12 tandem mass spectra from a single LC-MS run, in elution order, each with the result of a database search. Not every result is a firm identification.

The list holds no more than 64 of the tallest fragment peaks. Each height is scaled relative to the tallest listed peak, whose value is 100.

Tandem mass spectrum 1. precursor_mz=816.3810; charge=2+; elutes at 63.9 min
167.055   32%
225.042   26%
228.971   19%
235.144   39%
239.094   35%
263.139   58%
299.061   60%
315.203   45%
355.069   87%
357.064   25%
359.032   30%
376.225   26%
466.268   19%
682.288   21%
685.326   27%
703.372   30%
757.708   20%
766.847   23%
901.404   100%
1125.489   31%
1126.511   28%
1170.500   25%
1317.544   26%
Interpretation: VYLMSHPEEAC[Carbamidomethyl]PAK
Probability: 90%
Also possible: n/a
Observed mass: 1630.747 Da
Residues whose order the peaks leave open: S5-H6, P7-C11, P12-K14
Assignments: 235.144 is a2, 263.139 is b2, 315.203 is y3, 376.225 is b3, 685.326 is y12^2, 766.847 is y13^2, 901.404 is y8, 1125.489 is y10, 1317.544 is b11

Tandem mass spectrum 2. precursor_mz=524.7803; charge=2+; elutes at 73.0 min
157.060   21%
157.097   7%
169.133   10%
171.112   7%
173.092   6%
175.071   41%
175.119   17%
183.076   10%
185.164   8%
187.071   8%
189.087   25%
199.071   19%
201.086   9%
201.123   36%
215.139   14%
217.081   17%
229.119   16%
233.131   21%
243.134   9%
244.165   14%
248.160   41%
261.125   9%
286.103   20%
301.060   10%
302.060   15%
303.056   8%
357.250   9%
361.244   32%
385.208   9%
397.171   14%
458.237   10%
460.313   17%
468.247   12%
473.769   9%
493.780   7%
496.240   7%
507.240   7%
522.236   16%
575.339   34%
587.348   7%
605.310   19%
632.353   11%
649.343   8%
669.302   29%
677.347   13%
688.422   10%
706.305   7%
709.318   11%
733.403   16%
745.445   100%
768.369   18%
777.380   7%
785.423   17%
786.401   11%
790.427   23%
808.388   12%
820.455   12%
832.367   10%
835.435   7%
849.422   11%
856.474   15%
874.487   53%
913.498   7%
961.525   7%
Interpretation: SSEGLDVLTK
Probability: 99%
Also possible: n/a
Observed mass: 1047.546 Da
Residues whose order the peaks leave open: T9-K10
Assignments: 157.060 is b2-H2O, 175.071 is b2, 248.160 is y2, 286.103 is b3-H2O, 361.244 is y3, 385.208 is int GLDV, 460.313 is y4, 575.339 is y5, 688.422 is y6, 745.445 is y7, 856.474 is y8-H2O, 874.487 is y8, 961.525 is y9

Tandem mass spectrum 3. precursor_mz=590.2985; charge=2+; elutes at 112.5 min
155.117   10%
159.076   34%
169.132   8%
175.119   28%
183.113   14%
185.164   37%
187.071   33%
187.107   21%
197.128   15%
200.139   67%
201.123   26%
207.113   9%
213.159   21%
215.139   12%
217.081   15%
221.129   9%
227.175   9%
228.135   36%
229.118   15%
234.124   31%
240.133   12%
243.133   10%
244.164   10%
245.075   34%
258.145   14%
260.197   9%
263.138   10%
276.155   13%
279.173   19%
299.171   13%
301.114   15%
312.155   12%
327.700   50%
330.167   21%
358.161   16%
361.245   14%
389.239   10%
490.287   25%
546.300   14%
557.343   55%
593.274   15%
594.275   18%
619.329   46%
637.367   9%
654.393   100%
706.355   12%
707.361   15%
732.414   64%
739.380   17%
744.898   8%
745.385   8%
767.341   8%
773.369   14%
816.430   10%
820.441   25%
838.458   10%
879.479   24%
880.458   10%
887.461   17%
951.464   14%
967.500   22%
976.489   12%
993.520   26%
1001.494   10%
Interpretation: GENFLETLEK
Probability: 99%
Also possible: n/a
Observed mass: 1178.582 Da
Residues whose order the peaks leave open: G1-E2, E9-K10
Assignments: 159.076 is a2, 187.071 is b2, 258.145 is y2-H2O, 276.155 is y2, 301.114 is b3, 389.239 is y3, 490.287 is y4, 619.329 is y5, 732.414 is y6, 879.479 is y7, 976.489 is y8-NH3, 993.520 is y8

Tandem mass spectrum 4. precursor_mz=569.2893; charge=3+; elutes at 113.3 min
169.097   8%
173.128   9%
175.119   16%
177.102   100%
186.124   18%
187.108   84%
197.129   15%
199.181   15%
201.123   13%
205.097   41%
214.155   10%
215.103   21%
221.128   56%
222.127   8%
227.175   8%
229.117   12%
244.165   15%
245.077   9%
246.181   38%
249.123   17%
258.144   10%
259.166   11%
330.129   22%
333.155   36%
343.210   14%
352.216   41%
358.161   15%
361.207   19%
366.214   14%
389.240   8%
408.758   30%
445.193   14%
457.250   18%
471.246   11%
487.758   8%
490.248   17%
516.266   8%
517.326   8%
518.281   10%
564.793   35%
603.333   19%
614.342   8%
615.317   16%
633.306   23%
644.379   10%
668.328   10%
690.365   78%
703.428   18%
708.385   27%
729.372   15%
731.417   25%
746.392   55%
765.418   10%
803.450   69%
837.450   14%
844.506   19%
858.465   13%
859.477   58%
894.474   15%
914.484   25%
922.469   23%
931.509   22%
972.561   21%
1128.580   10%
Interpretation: TFLDTPGHEAFTTLR
Probability: 90%
Also possible: n/a
Observed mass: 1704.846 Da
Residues whose order the peaks leave open: T1-F2, L3-D4, E9-L14
Assignments: 175.119 is y1, 186.124 is y3-H2O^2, 221.128 is a2, 249.123 is b2, 487.758 is y8^2, 516.266 is y9^2, 564.793 is y10^2, 615.317 is y11^2, 729.372 is y13^2, 837.450 is y7, 1128.580 is y10

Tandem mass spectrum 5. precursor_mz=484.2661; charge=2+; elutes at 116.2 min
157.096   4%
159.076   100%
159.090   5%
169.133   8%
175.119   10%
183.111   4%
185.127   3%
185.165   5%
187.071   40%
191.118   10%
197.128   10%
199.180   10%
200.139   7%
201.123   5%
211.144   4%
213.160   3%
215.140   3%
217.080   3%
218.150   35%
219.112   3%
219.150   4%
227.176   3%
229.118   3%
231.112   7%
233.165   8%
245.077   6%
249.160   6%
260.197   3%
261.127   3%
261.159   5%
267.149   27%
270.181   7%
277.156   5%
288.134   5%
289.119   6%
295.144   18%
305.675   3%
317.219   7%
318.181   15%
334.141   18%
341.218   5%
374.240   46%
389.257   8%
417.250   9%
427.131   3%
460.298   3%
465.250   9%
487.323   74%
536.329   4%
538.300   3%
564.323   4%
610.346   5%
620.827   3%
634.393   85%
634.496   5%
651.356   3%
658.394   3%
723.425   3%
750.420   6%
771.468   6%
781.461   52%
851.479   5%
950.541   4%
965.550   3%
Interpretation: DAFFLGVAK
Probability: 99%
Also possible: n/a
Observed mass: 966.518 Da
Residues whose order the peaks leave open: D1-A2, A8-K9
Assignments: 157.096 is int GV, 159.076 is a2, 187.071 is b2, 191.118 is int AF-CO, 200.139 is y2-H2O, 201.123 is y2-NH3, 218.150 is y2, 219.112 is int AF, 233.165 is int FL-CO, 261.159 is int FL, 267.149 is int FF-CO, 270.181 is int LGV, 295.144 is int FF, 317.219 is y3, 318.181 is int FLG, 334.141 is b3, 341.218 is int LGVA, 374.240 is y4, 417.250 is int FLGV, 465.250 is int FFLG, 487.323 is y5, 634.393 is y6, 781.461 is y7

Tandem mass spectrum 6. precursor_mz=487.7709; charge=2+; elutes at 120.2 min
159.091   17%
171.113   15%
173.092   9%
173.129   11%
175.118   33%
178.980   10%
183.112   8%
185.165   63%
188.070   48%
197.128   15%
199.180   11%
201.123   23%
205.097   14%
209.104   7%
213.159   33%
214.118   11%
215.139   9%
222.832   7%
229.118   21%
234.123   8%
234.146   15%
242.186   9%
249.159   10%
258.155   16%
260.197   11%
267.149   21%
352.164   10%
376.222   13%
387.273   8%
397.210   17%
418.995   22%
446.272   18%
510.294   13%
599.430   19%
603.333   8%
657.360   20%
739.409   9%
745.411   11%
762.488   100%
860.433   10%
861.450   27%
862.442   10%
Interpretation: LGFFIYSK
Probability: 90%
Also possible: n/a
Observed mass: 973.527 Da
Residues whose order the peaks leave open: S7-K8
Assignments: 171.113 is b2, 234.146 is y2, 397.210 is y3, 510.294 is y4, 657.360 is y5, 861.450 is y7

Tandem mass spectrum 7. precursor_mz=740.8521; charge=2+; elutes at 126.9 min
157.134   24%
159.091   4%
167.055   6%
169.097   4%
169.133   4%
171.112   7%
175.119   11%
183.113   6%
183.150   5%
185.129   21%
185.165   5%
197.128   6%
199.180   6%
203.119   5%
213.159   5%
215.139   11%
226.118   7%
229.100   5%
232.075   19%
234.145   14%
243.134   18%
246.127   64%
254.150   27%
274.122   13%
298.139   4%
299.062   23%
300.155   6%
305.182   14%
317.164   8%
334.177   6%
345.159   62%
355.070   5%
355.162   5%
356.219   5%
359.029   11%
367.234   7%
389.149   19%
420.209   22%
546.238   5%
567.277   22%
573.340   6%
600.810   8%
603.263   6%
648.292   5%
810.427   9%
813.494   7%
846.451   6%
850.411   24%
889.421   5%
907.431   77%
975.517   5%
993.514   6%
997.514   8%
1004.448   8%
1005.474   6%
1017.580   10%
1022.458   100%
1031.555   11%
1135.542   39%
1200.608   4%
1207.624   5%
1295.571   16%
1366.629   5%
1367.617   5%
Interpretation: LAC[Carbamidomethyl]IDGPWFDASK isolated at M+1
Probability: 99%
Also possible: n/a
Observed mass: 1479.690 Da (M+1 peak)
Residues whose order the peaks leave open: L1-A2, P7-W8, S12-K13
Assignments: 157.134 is a2, 159.091 is immonium W, 185.129 is b2, 232.075 is int AC[Carbamidomethyl], 234.145 is y2, 246.127 is int C[Carbamidomethyl]I-CO, 274.122 is int C[Carbamidomethyl]I, 305.182 is y3, 317.164 is a3, 345.159 is b3, 389.149 is int C[Carbamidomethyl]ID, 420.209 is y4, 546.238 is int PWFD, 567.277 is y5, 648.292 is y11^2, 850.411 is y7, 889.421 is y8-H2O, 907.431 is y8, 1004.448 is y9-H2O, 1022.458 is y9, 1135.542 is y10, 1295.571 is y11

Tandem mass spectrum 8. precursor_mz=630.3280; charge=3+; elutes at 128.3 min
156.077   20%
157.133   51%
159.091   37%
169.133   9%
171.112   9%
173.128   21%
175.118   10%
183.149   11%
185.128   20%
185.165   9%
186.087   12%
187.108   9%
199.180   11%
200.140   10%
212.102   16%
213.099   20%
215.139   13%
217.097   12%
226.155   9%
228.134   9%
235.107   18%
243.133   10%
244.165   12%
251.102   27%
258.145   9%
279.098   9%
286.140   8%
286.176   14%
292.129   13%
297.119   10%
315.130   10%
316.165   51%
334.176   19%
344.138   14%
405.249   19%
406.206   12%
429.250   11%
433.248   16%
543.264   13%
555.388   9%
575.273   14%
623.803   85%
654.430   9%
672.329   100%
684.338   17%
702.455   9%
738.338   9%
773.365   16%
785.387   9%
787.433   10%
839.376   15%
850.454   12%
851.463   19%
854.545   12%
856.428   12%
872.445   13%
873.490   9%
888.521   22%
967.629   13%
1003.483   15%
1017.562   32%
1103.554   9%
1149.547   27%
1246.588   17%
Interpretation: FSVVIPPPNVTGSLHMGH
Probability: 99%
Also possible: n/a
Observed mass: 1887.962 Da
Residues whose order the peaks leave open: F1-S2, P8-V10, G12-H15
Assignments: 156.077 is y1, 213.099 is y2, 217.097 is b2-H2O, 235.107 is b2, 258.145 is int VTG, 286.176 is int SVV, 316.165 is b3-H2O, 334.176 is b3, 344.138 is y3, 405.249 is a4, 406.206 is int PPPN, 433.248 is b4, 575.273 is y11^2, 623.803 is y12^2, 672.329 is y13^2, 738.338 is y7, 839.376 is y8, 1149.547 is y11, 1246.588 is y12

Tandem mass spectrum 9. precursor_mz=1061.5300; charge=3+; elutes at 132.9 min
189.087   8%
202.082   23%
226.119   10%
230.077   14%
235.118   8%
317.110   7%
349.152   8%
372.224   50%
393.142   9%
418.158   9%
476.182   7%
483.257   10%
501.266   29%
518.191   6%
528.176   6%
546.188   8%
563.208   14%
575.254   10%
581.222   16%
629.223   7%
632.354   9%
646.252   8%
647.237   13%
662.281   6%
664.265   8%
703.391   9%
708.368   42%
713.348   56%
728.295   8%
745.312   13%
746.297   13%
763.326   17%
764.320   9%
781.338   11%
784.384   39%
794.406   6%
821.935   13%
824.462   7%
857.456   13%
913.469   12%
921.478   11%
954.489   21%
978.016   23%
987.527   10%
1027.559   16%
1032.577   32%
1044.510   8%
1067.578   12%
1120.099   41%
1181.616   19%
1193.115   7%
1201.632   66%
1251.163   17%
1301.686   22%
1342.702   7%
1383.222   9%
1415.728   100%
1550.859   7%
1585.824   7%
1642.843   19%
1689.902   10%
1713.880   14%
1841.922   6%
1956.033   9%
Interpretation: TSNN[Deamidated]YTVYGQVLQAGGIPHNLGIAPDEPQK
Probability: 60%
Also possible: TSN[Deamidated]NYTVYGQVLQAGGIPHNLGIAPDEPQK, 40%
The fragments leave the site open.
Observed mass: 3181.568 Da
Assignments (best match): 189.087 is b2, 202.082 is int SN, 226.119 is int PQ, 230.077 is int NN[Deamidated], 235.118 is int PH, 317.110 is int SNN[Deamidated], 349.152 is int YGQ, 372.224 is y3, 393.142 is int NN[Deamidated]Y, 418.158 is b4, 483.257 is y4-H2O, 501.266 is y4, 563.208 is b5-H2O, 581.222 is b5, 632.354 is int PHNLGI, 664.265 is b6-H2O, 708.368 is y13^2, 713.348 is y6, 763.326 is b7-H2O, 764.320 is b7-NH3, 781.338 is b7, 784.384 is y7, 821.935 is y16^2, 857.456 is y17^2, 921.478 is y18^2, 954.489 is y9, 978.016 is y19^2, 1027.559 is y20^2, 1067.578 is y10, 1120.099 is y22^2, 1181.616 is y11, 1193.115 is y23-NH3^2, 1201.632 is y23^2, 1251.163 is y24^2, 1301.686 is y25^2, 1383.222 is y26^2, 1415.728 is y13, 1585.824 is y15, 1642.843 is y16, 1713.880 is y17

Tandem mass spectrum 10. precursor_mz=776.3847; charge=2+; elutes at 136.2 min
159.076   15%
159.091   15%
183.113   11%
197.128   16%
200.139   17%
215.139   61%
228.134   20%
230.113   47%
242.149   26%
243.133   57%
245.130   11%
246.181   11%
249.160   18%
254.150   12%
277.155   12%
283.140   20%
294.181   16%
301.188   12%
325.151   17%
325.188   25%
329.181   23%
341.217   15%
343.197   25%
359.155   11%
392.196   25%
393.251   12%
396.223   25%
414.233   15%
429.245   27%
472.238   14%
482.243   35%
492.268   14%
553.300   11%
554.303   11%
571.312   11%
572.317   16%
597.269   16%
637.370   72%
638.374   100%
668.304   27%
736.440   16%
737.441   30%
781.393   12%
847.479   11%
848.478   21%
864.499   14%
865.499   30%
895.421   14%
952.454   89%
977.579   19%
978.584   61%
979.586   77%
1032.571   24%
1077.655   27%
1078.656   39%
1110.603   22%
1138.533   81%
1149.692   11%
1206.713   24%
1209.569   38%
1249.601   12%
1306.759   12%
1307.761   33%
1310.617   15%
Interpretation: AGLTAWGNIADGMFK
Probability: 99%
Also possible: n/a
Observed mass: 1550.755 Da
Residues whose order the peaks leave open: A1-L3, G7-N8, G12-M13, F14-K15
Assignments: 159.091 is immonium W, 242.149 is b3, 277.155 is y2-NH3, 294.181 is y2, 325.188 is b4-H2O, 343.197 is b4, 396.223 is b5-H2O, 414.233 is b5, 482.243 is y4, 597.269 is y5, 668.304 is y6, 781.393 is y7, 952.454 is y9, 1138.533 is y10, 1209.569 is y11, 1310.617 is y12

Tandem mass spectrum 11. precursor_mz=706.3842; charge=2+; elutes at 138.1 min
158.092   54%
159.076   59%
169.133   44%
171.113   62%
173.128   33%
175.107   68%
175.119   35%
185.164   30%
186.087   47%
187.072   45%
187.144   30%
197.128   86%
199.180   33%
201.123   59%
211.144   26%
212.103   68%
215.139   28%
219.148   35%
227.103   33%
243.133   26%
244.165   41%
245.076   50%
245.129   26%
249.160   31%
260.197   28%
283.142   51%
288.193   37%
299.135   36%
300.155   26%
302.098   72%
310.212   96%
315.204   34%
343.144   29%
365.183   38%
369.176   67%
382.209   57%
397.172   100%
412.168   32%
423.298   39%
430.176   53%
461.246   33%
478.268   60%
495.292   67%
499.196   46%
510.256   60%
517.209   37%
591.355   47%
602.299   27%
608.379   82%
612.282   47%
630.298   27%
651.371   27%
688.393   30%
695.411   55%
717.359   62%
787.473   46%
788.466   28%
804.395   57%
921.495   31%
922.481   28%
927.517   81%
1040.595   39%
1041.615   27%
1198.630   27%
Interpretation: NAPVLLSPNMSLGV
Probability: 99%
Also possible: n/a
Observed mass: 1410.754 Da
Residues whose order the peaks leave open: N1-A2, P8-S11, G13-V14
Assignments: 158.092 is a2, 175.107 is y2, 186.087 is b2, 283.142 is b3, 288.193 is y3, 299.135 is int SPN, 310.212 is int PVL, 343.144 is int PNM, 365.183 is b4-NH3, 382.209 is b4, 423.298 is int PVLL, 430.176 is int SPNM, 478.268 is b5-NH3, 495.292 is b5, 591.355 is b6-NH3, 602.299 is y6-H2O, 608.379 is b6, 695.411 is b7, 717.359 is y7, 804.395 is y8

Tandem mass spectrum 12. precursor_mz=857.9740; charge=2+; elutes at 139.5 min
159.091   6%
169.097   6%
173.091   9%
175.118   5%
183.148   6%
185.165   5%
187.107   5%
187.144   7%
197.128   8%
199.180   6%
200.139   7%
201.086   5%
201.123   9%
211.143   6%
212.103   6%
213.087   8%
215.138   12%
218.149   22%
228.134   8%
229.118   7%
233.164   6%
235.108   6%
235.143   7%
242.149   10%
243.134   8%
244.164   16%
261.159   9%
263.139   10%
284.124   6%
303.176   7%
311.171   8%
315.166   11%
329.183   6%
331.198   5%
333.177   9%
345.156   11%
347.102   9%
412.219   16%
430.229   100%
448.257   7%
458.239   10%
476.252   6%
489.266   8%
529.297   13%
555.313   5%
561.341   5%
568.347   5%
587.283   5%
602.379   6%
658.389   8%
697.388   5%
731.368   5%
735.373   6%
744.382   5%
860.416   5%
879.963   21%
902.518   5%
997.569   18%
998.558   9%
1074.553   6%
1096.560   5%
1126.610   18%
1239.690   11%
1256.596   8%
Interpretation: AGLSFLEGALQVVPN[Deamidated]AK
Probability: 99%
Also possible: n/a
Observed mass: 1713.933 Da
Residues whose order the peaks leave open: A1-L3, G8-V12, A16-K17
Assignments: 200.139 is y2-H2O, 201.123 is y2-NH3, 218.149 is y2, 242.149 is b3, 284.124 is int PN[Deamidated]A, 311.171 is b4-H2O, 315.166 is y3-H2O, 329.183 is b4, 333.177 is y3, 412.219 is y4-H2O, 430.229 is y4, 448.257 is a5, 458.239 is b5-H2O, 476.252 is b5, 529.297 is y5, 997.569 is y10, 1126.610 is y11, 1239.690 is y12

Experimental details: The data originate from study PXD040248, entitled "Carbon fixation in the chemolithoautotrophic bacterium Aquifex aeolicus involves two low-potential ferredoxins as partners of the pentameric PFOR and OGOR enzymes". Species of origin: Aquifex aeolicus. Experimental condition: strain: VF5; material: cells; medium: SME mineral medium with thiosulfate under H2/CO2; time: late exponential phase; extract: total protein extract (5% SDS), S-Trap digestion. Protease used: trypsin. MS/MS on Q Exactive, fragmentation by HCD.